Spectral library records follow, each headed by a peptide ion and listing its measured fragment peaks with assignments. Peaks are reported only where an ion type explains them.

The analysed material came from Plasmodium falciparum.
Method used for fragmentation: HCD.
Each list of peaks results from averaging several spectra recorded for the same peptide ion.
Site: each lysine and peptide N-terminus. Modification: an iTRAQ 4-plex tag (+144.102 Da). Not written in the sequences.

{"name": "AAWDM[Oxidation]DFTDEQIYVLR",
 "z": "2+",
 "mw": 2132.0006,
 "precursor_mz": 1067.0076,
 "peaks": [[136.076, 67, "imm Y"], [145.109, 77, "tag ion"], [158.092, 16, "y1-NH3"], [159.092, 22, "imm W"], [175.120, 86, "y1"], [188.151, 31, "a1"], [216.146, 51, "b1"], [271.177, 14, "y2-NH3"], [287.185, 72, "b2"], [288.203, 19, "y2"], [445.270, 47, "a3"], [473.264, 23, "b3"], [550.335, 21, "y4"], [588.291, 100, "b4"], [671.330, 19, "b5-CH4SO"], [786.358, 30, "b6-CH4SO"], [791.481, 26, "y6"], [920.523, 67, "y7"], [1035.010, 28, "precursor-CH4SO^2"], [1035.538, 33, "y8"], [1136.596, 23, "y9"], [1283.670, 56, "y10"], [1398.686, 21, "y11"], [1481.732, 37, "y12-CH4SO"], [1596.749, 29, "y13-CH4SO"]]}
Confidence: 99%

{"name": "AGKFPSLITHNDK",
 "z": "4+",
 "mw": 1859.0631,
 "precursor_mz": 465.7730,
 "peaks": [[110.072, 100, "imm H"], [145.111, 69, "tag ion"], [157.098, 3, "int PS-CO"], [167.083, 4, "int PS-H2O"], [185.094, 3, "int PS"], [239.116, 7, "int TH"], [252.112, 4, "int HN"], [273.189, 8, "b3^2"], [291.218, 68, "y1"], [320.665, 3, "y4-NH3^2"], [329.179, 12, "y4^2"], [346.724, 30, "b4^2"], [406.246, 12, "y2"], [429.762, 34, "b6-H2O^2"], [438.767, 36, "b6^2"], [486.304, 11, "b7-H2O^2"], [495.310, 11, "b7^2"], [503.263, 6, "y3-NH3"], [520.291, 19, "y3"], [527.300, 7, "y8-H2O^2"], [545.370, 3, "b3"], [593.372, 3, "b9-H2O^2"], [657.352, 4, "y4"], [692.440, 4, "b4"], [858.516, 3, "b6-H2O"]]}
Confidence: 99%